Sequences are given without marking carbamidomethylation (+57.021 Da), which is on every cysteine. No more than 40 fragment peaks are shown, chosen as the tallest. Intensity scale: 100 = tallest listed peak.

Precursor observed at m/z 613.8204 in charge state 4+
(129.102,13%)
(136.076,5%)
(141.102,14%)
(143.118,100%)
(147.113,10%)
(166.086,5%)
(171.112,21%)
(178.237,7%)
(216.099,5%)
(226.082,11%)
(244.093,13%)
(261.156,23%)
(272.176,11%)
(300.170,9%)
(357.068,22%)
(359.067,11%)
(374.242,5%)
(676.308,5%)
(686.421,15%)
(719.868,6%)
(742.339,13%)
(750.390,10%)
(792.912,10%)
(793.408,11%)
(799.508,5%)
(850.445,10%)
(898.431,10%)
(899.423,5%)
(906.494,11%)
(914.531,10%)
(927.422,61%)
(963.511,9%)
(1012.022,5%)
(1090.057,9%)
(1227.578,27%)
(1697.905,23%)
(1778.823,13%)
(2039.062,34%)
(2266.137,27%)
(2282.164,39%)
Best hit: GINENNLIFRDDHDIAQLLNK
Match probability: 99%
Lower-ranked matches: none
Formula: C106H170N32O35
Theoretical neutral mass: 2451.2506 Da
Mass error: +0.8 ppm
Intensity explained: 55%
Protein: Exopolyphosphatase PRUNE1 (LOC113491632, A0A7E5V895)
Protein positions: 97-117
Taxon: Trichoplusia ni
Observed mass: 2451.252 Da
Order not shown by the fragments: G1-I2, N3-E4, N5-L7, F9-H13, A16-L18
Fragment matches: 143.118 [a_2], 2282.164 [y_19], 2039.062 [y_17], 1697.905 [y_14], 261.156 [y_2], 171.112 [b_2], 686.421 [y_6], 244.093 [int. NE], 129.102 [y_1-H2O], 793.408 [y_13++ iso1], 226.082 [int. NE-H2O], 850.445 [b_8-H2O], 914.531 [y_8], 792.912 [y_13++], 147.113 [y_1], 216.099 [int. NE-CO], 374.242 [y_3], 799.508 [y_7]

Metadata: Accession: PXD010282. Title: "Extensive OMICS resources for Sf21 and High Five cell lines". Species listed for the study: Spodoptera frugiperda and Trichoplusia ni. Sample conditions: strain: High Five; material: cells; extract: tryptic peptides, high pH reversed-phase prefractionated; method: MaxQuant Andromeda peak list, HCD FTMS. Protease: trypsin. Multiply charged fragments may be listed at their singly charged m/z, since the data were charge-deconvoluted.